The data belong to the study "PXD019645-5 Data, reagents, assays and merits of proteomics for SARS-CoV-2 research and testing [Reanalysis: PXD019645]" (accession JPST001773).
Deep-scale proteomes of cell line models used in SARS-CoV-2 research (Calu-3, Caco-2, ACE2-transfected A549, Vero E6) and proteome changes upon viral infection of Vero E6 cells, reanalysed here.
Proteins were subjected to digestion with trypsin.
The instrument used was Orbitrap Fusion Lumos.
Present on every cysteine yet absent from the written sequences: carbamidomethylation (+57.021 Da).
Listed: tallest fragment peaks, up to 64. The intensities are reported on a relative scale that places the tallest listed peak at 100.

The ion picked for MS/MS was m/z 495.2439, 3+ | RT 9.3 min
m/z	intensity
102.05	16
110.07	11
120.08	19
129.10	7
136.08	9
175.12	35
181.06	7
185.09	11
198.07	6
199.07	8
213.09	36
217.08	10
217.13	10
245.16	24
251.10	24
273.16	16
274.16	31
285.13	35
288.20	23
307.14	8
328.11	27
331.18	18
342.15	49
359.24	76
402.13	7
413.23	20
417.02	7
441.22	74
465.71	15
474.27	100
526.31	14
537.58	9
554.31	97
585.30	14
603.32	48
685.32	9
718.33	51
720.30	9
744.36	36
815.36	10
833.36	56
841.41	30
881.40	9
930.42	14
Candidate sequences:
1) FHGVLPDDEDALR [0.99]
Modified residues: none
Precursor error: -0.3 ppm
Share of listed intensity explained: 74%
Backbone bonds with an ion: 11 of 12
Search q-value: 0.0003
Measured neutral mass: 1482.710 Da
Order taken from the database: F1-H2
Matched peaks:
ion	m/z
imm. E	102.05
imm. H	110.07
imm. F	120.08
y1	175.12
internal PD-CO	185.09
internal PD	213.09
b2	285.13
y2	288.20
internal PDD	328.11
b3	342.15
y3	359.24
a4	413.23
b4	441.22
y8++	465.71
y4	474.27
a5	526.31
b5	554.31
y5-H2O	585.30
y5	603.32
y6	718.33
y7	833.36
y8	930.42